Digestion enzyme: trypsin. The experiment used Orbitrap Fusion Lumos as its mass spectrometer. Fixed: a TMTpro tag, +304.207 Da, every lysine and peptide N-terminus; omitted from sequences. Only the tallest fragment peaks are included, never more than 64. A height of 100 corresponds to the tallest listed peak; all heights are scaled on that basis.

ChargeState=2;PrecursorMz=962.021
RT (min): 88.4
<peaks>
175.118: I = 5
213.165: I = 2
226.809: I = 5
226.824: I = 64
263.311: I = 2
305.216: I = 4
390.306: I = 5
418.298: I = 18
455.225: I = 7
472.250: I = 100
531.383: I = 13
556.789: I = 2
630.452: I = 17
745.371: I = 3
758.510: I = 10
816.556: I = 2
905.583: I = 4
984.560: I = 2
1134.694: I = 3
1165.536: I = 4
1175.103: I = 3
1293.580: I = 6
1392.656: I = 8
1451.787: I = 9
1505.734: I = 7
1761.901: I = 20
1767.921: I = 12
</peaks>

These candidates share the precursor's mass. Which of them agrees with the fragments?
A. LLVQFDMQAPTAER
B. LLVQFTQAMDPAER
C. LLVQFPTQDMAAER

Pick B, LLVQFTQAMDPAER. Count the b and y ions that match: 10 for A, 13 for B and 10 for C.

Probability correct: 99%
Ions assigned:
| m/z | ion |
|---|---|
| 175.118 | y1+ |
| 305.216 | intact tag |
| 390.306 | a1+ |
| 418.298 | b1+ |
| 455.225 | y4-NH3+ |
| 472.250 | y4+ |
| 531.383 | b2+ |
| 630.452 | b3+ |
| 758.510 | b4+ |
| 905.583 | b5+ |
| 1134.694 | b7+ |
| 1165.536 | y10+ |
| 1293.580 | y11+ |
| 1392.656 | y12+ |
| 1451.787 | b10+ |
| 1505.734 | y13+ |